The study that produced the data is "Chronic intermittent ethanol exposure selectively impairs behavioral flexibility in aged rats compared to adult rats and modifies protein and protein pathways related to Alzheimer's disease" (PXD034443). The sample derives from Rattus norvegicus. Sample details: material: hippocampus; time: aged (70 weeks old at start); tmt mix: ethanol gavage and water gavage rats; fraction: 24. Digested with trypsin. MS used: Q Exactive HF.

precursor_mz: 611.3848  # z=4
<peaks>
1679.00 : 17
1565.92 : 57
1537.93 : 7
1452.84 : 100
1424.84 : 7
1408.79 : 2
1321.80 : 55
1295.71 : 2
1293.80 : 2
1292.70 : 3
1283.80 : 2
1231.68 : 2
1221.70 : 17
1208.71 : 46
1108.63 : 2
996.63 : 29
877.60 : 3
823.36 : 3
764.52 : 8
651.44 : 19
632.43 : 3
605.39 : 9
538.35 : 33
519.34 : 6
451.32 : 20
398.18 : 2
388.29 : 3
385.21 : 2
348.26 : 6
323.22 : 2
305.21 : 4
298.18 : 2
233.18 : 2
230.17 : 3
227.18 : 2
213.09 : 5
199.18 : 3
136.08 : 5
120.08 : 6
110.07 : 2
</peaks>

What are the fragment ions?
int(II-CO) 199.18 | int(PD) 213.09 | int(II) 227.18 | tag ion 305.21 | a1 348.26 | y1 451.32 | y2 538.35 | y3 651.44 | y4 764.52 | y5 877.60 | b4 996.63 | b6 1208.71 | a7 1293.80 | b7 1321.80 | a8 1424.84 | b8 1452.84 | a9 1537.93 | b9 1565.92 | b10 1679.00

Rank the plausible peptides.
(+304.21)-ATSK(+304.21)PDIMIILLSK(+304.21), almost certain

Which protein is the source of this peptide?
Protein TANC2 (Tanc2, F1LTE0), residues 1233 to 1246.

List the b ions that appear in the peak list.
b4, b6, b7, b8, b9 and b10.

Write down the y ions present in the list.
y1, y2, y3, y4 and y5.

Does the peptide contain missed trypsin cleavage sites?
No site was missed.